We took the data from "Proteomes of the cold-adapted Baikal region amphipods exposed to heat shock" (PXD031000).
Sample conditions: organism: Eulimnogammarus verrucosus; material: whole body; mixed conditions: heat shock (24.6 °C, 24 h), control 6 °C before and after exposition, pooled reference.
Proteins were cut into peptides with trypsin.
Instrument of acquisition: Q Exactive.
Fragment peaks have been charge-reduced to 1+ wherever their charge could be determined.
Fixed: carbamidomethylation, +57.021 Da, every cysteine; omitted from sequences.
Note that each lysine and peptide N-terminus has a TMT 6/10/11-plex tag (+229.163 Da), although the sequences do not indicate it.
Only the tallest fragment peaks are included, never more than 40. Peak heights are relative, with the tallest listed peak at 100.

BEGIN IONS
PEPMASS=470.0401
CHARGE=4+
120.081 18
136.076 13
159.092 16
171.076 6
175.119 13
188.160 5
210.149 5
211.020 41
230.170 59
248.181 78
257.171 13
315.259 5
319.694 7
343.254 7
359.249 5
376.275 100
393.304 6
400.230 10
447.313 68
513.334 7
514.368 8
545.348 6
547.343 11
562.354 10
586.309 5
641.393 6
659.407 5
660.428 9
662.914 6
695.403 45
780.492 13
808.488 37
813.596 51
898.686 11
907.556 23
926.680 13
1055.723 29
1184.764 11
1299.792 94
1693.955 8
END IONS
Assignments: 376.275 [y1]; 447.313 [y2]; 343.254 [b1]; 813.596 [b3]; 926.680 [b4]; 1055.723 [b5]; 1184.764 [b6]; 1299.792 [b7]; 359.249 [y1-NH3]; 641.393 [b7-H2O++]; 315.259 [a1]; 898.686 [a4]; 230.170 [intact tag]
Sequence: LIKLEEDMAK
Est. probability: 50%
Next best: IIKLEEDMAK [50%]
I/L variants: identical fragment masses.